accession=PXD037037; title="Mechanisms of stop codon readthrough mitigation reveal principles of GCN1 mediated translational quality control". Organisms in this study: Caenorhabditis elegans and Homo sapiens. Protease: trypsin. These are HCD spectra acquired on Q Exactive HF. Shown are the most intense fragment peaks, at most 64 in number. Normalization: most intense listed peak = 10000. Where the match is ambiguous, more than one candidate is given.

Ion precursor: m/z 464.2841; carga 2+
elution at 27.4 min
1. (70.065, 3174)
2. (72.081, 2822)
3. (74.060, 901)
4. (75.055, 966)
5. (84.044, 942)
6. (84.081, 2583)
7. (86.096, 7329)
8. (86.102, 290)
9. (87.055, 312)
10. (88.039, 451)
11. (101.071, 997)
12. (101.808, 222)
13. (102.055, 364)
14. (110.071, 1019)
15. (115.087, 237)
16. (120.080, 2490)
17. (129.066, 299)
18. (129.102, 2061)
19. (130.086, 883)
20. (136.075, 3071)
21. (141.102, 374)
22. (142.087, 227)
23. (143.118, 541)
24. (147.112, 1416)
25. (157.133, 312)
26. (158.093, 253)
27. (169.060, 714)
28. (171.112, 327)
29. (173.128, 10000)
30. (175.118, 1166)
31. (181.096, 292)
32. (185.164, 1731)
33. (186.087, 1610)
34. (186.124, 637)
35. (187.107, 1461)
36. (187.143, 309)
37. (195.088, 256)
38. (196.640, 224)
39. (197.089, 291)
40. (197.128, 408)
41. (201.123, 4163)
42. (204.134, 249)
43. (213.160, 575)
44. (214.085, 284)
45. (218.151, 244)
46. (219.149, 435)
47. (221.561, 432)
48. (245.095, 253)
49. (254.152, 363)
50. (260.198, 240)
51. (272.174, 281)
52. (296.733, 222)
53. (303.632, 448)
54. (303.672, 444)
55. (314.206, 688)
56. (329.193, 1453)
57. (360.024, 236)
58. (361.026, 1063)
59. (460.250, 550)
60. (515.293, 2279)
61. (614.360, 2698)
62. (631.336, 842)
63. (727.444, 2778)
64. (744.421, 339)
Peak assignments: y1 +R (175.118), y2 +P (272.174), y3 +G (329.193), y4 +K[+58.0055] (515.293), y5 +V (614.360), y6 +I (727.444), b2 +TV (201.123), b3 +I (314.206), y1-NH3 (158.093), a1 (74.060), a2 (173.128), VI-CO internal (185.164), VI internal (213.160), Imm-P (70.065), Imm-V (72.081), Imm-L/I (86.096)
Plausible peptides:
* TVIVK[+58.0055]GPR, 75%